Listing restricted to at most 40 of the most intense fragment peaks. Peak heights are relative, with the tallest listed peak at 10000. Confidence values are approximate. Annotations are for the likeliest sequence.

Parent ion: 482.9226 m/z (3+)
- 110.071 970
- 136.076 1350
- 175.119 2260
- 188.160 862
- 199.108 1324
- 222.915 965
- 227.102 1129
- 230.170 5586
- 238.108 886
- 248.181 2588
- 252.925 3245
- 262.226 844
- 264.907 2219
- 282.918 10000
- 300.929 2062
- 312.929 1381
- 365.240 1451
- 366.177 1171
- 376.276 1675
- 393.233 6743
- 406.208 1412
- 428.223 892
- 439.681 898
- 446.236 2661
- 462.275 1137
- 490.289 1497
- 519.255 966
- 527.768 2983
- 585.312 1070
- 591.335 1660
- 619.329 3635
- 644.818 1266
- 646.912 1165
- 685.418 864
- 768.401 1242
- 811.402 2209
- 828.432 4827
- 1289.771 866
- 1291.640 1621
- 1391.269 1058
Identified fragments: 393.23: b1 | 230.17: cleaved tag | 828.43: y7 | 619.33: b3 | 527.77: y9^2+ | 446.24: y4 | 175.12: y1 | 811.40: y7-17 | 591.34: a3 | 490.29: b2 | 365.24: a1 | 406.21: y7-17^2+ | 136.08: imm Y | 199.11: int(PE-28) | 227.10: int(PE) | 585.31: y5-17 | 519.26: y9-17^2+ | 428.22: y4-18
Candidate sequences:
  (tmt)-YPEPERPSSR: 98%
Formula: C60[13C]4H100N17[15N]O20; Mass error: -0.4 ppm; Share of listed intensity explained: 53%; Precursor neutral mass: 1445.746 Da; Order not shown by the fragments: P4-R6, P7-S9

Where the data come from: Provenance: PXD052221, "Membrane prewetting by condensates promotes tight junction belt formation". In terms of species, the sample is from Canis lupus familiaris. Recorded for this sample: strain: MDCK-II. The enzyme used for digestion was trypsin. The instrument in this experiment was Orbitrap Fusion Lumos.